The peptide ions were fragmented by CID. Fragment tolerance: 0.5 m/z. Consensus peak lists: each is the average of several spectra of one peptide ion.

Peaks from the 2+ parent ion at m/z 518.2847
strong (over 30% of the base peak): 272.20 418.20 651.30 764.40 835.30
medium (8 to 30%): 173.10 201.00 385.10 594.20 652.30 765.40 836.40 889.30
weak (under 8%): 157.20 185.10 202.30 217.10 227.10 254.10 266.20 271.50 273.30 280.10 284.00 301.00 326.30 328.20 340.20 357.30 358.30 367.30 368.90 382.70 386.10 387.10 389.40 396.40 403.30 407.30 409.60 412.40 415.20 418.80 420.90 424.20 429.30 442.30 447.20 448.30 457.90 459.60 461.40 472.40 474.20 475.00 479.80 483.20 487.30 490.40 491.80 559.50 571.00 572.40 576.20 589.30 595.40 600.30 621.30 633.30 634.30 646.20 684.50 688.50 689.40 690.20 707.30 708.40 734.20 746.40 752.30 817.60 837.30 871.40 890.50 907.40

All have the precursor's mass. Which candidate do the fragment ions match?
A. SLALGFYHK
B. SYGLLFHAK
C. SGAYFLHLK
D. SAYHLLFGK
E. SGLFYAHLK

A: SLALGFYHK.

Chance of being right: 99%
Identified fragments: 173.10 = a(2)+, 201.00 = b(2)+, 272.20 = b(3)+, 284.00 = y(2)+, 382.70 = y(6)++, 385.10 = b(4)+, 386.10 = b(4)+ 13C, 418.20 = y(7)++, 424.20 = b(5)-H2O+, 442.30 = b(5)+, 447.20 = y(3)+, 448.30 = y(3)+ 13C, 589.30 = b(6)+, 594.20 = y(4)+, 651.30 = y(5)+, 652.30 = y(5)+ 13C, 734.20 = b(7)-H2O+, 764.40 = y(6)+, 765.40 = y(6)+ 13C, 835.30 = y(7)+, 836.40 = y(7)+ 13C, 889.30 = b(8)+